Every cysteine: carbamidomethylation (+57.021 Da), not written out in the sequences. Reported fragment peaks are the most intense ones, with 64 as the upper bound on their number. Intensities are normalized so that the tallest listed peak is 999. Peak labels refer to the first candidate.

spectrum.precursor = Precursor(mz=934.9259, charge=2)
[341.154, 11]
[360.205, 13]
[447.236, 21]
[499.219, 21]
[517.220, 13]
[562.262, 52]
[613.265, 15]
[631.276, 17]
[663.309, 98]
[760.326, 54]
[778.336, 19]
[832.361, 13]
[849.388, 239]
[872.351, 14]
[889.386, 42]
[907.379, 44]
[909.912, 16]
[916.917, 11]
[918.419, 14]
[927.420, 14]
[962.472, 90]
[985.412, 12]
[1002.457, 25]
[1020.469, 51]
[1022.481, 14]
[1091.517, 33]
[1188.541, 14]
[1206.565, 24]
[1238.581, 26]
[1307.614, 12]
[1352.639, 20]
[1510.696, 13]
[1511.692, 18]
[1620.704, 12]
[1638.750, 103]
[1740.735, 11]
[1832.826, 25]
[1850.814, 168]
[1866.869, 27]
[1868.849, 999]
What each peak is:
- y3+, 360.205
- y4+, 447.236
- b5-H2O+, 499.219
- b5+, 517.220
- y5+, 562.262
- b6-H2O+, 613.265
- b6+, 631.276
- y6+, 663.309
- b7-H2O+, 760.326
- b7+, 778.336
- y7-NH3+, 832.361
- y7+, 849.388
- b8-H2O+, 889.386
- b8+, 907.379
- y8+, 962.472
- b9-H2O+, 1002.457
- b9+, 1020.469
- y9+, 1091.517
- b10-H2O+, 1188.541
- b10+, 1206.565
- y10+, 1238.581
- b11+, 1307.614
- y11+, 1352.639
- y13+, 1510.696
- y13+ isotope, 1511.692
- y14+, 1638.750
- parent+, 1868.849
Peptide candidates:
#1 ETQGTNFEIWTDSNAR, 99%
Chemical formula: C79H117N23O30 | Monoisotopic mass: 1867.8337 Da | Precursor mass error: +1.9 ppm | Matched intensity: 86% | Bonds covered: 11 of 15 | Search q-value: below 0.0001 | Residues whose order the peaks leave open: E1-T2, G4-T5, N14-R16

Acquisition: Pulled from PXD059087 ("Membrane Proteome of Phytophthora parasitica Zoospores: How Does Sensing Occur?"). Material from Phytophthora nicotianae was analysed. The sample: material: zoospore flagella membrane fraction; time: zoospore stage; medium: V8 liquid medium, then 2% water agar for 7 days, zoospores released in water; extract: membrane-enriched (Mem-PER), SDS-PAGE gel band in-gel tryptic digest. Protein cleavage by trypsin. Which instrument? timsTOF Pro.